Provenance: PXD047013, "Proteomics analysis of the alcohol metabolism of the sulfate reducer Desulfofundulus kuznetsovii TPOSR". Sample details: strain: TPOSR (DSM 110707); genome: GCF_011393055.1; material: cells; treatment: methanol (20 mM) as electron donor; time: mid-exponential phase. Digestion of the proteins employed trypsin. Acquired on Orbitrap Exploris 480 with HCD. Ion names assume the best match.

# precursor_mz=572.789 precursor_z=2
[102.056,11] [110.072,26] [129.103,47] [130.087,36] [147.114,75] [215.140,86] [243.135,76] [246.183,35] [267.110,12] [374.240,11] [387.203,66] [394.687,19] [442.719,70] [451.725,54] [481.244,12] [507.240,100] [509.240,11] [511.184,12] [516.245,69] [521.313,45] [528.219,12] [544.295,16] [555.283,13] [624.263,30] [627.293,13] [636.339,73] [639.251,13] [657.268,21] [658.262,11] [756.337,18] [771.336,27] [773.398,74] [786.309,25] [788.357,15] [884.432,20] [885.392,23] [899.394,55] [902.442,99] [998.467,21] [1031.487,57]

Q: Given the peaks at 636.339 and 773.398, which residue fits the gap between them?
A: Peak-to-peak difference 137.059; matches histidine (H), residue mass 137.059.

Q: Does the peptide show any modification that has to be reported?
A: No, there is none to report.

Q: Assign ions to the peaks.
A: 102.056 is immonium E, 110.072 is immonium H, 129.103 is y1-18, 130.087 is y1-17, 147.114 is y1, 215.140 is a2, 243.135 is b2, 246.183 is y2, 267.110 is EH internal, 374.240 is y3, 387.203 is y6(2+), 442.719 is y7-18(2+), 451.725 is y7(2+), 481.244 is a4, 507.240 is y8-18(2+), 509.240 is b4, 511.184 is EEHD internal, 516.245 is y8(2+), 521.313 is y4, 528.219 is HDFQ internal, 624.263 is b5, 636.339 is y5, 771.336 is b6, 773.398 is y6, 884.432 is y7-18, 899.394 is b7, 902.442 is y7, 998.467 is b8, 1031.487 is y8

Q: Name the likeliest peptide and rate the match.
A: IEEHDFQVK
Confidence in the match: very strong

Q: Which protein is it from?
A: Translation initiation factor IF-3 (infC, A0A6N7IRX8, Desulfofundulus thermobenzoicus), residues 94 to 102; number of other genes with the same peptide: 1.